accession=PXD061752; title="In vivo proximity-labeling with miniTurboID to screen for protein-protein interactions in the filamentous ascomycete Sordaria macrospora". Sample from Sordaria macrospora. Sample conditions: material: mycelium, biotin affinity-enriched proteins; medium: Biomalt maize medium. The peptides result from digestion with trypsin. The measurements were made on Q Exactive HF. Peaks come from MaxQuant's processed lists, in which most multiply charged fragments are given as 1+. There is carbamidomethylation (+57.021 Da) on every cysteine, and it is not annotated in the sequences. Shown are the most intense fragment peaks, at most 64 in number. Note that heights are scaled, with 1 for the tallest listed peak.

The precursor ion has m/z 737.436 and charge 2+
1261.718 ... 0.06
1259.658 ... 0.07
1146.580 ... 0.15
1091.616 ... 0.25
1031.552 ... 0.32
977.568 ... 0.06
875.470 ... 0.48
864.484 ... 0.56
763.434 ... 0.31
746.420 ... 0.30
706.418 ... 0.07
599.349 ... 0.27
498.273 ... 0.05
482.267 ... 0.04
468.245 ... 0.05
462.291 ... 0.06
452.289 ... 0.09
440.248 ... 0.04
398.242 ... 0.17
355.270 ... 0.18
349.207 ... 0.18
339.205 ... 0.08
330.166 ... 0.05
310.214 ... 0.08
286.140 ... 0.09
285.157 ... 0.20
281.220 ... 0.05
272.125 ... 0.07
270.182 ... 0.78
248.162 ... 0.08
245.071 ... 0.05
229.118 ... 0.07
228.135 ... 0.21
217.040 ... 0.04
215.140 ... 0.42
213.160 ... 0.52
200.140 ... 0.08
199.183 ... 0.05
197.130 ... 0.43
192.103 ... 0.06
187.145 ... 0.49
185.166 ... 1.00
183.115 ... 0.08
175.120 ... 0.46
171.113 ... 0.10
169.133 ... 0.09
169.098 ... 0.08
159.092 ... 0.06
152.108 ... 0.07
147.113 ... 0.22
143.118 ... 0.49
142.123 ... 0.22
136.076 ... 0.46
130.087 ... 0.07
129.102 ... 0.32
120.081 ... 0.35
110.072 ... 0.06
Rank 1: VLGINLTGPFLTTK
Match confidence: very high, 99%
Competing matches: none
Chemical formula: C69H116N16O19
Theoretical neutral mass: 1472.8603 Da
Share of listed intensity explained: 66%
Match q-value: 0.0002
Species: Sordaria macrospora
Order not fixed by the main ion series: V1-L2, P9-F10
Assigned peaks: y1 at 147.113 | y2 at 248.162 | y3 at 349.207 | y4 at 462.291 | y6 at 706.418 | y7 at 763.434 | y8 at 864.484 | y9 at 977.568 | y10 at 1091.616 | y12 at 1261.718 | b2 at 213.160 | b3 at 270.182 | y1-H2O at 129.102 | y1-NH3 at 130.087 | y7-NH3 at 746.420 | a2 at 185.166 | internal-LG-CO at 143.118 | internal-LG at 171.113 | internal-LT-CO at 187.145 | internal-LT-H2O at 197.130 | internal-IN-CO at 200.140 | internal-LT at 215.140 | internal-IN at 228.135 | internal-GIN at 285.157 | internal-LGIN at 398.242 | immonium F at 120.081